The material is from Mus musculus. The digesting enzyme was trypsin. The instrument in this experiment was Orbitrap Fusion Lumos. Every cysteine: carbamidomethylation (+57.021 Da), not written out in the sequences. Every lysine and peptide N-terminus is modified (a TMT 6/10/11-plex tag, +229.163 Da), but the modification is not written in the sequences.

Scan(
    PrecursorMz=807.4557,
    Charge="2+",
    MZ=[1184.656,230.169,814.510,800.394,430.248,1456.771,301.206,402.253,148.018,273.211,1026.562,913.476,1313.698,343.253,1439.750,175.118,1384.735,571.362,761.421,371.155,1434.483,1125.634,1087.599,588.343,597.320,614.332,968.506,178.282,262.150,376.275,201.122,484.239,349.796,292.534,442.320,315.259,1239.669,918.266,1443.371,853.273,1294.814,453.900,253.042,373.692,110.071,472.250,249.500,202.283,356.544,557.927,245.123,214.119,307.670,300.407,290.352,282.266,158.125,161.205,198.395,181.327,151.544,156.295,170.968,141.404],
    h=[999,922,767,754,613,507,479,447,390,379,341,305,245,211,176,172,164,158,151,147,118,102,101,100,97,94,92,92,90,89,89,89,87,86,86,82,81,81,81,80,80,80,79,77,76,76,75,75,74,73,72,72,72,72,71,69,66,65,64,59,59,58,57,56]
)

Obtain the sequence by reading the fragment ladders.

Charge 2+ and m/z 807.4557 put the neutral mass of the precursor at 1612.897 Da.

From a start of water plus a proton (19.018), the y ions read from the C-terminal end:
y1 175.118: +156.100 = R
y2 262.150: +87.032 = S
y ion 588.343: +326.193 = a gap of unknown composition
y ion 814.510: +226.167 = tentatively L/I + L/I
y ion 1087.599: +273.089 = a gap of unknown composition
y ion 1184.656: +97.057 = P
y ion 1313.698: +129.042 = E
Whole peptide (MH+) minus the last y ion: 300.21 = A with the terminal +229.16

b-ion series, N-terminus onward, starting at 1.007 (a proton):
b1 301.206: +300.199 = A with the terminal +229.16
b2 430.248: +129.042 = E
b4 614.332: +184.084 = a mass that would fit P + S
b ion 800.394: +186.062 = a mass that would fit W, or A + D, or E + G
b ion 913.476: +113.082 = L/I
b ion 1026.562: +113.086 = L/I
b ion 1125.634: +99.072 = V
b ion 1239.669: +114.035 = N
The last b ion falls 356.22 short of MH+ minus water, which corresponds to a gap of unknown composition

The complement of y 1087.599 lies 87.02 from b 614.332: S
The complement of y 262.150 lies 113.09 from b 1239.669: L/I

From these steps alone: AEPS<gap 186.062>LLVNLSR. I and L are not distinguished.

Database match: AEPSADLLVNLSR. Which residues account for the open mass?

186.062 = AD (calculated 186.064)
Peptide mass: 1612.899 Da (calculated).

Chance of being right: 99%
Ions assigned: 175.118 is y1 +R, 262.150 is y2 +S, 588.343 is y5 +VNL, 814.510 is y7 +LL, 1087.599 is y10 +SAD, 1184.656 is y11 +P, 1313.698 is y12 +E, 301.206 is b1 +A, 430.248 is b2 +E, 614.332 is b4 +PS, 800.394 is b6 +AD, 913.476 is b7 +L, 1026.562 is b8 +L, 1125.634 is b9 +V, 1239.669 is b10 +N, 245.123 is y2-NH3, 472.250 is y4-NH3, 273.211 is a1, 402.253 is a2, 201.122 is int LS, 214.119 is int VN, 371.155 is int PSAD, 484.239 is int PSADL, 597.320 is int PSADLL, 230.169 is cleaved tag